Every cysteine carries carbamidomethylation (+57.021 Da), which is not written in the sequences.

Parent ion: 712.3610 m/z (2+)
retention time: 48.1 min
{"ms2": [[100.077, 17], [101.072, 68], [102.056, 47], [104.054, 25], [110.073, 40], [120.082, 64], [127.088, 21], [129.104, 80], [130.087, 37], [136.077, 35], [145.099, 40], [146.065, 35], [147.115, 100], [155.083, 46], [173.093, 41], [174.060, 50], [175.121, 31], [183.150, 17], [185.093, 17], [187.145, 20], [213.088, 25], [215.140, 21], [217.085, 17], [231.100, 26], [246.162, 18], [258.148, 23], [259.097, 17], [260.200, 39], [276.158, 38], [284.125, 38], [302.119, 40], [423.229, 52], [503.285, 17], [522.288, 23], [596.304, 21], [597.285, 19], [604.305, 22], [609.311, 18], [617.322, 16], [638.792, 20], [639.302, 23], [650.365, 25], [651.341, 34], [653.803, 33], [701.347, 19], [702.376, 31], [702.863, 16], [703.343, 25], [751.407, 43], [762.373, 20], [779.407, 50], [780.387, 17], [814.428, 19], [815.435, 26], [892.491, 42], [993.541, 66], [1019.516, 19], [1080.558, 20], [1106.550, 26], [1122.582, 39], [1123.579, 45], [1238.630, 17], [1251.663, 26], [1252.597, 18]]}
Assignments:
m/z 147.115: y1
m/z 276.158: y2
m/z 423.229: y3
m/z 522.288: y4
m/z 651.341: y5
m/z 779.407: y6
m/z 892.491: y7
m/z 993.541: y8
m/z 1122.582: y9
m/z 173.093: b2
m/z 129.104: y1-18
m/z 130.087: y1-17
m/z 258.148: y2-18
m/z 762.373: y6-17
m/z 617.322: y10-18^2+
m/z 155.083: b2-18
m/z 284.125: b3-18
m/z 145.099: a2
m/z 703.343: p-18^2+
m/z 101.072: imm(Q)
m/z 102.056: imm(E)
m/z 120.082: imm(F)
m/z 1123.579: y9 isotope
Rank 1: ATEETLQEVFEK (very high)
Mods: none | Molecular formula: C62H98N14O24 | Intensity explained: 51% | Cleavages seen: 10 of 11 | Protein: Nucleolin (NCL, P19338) | Protein's organism: Homo sapiens | Precursor neutral mass: 1422.707 Da | Termini: one end was not made by the enzyme

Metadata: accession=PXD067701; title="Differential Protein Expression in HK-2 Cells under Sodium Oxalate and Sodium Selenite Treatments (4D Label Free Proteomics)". The origin of the sample is Homo sapiens. Sample conditions: strain: HK-2; material: cells. Digestion of the proteins employed trypsin. Mass spectrometer: Q Exactive. Fragmentation method: HCD.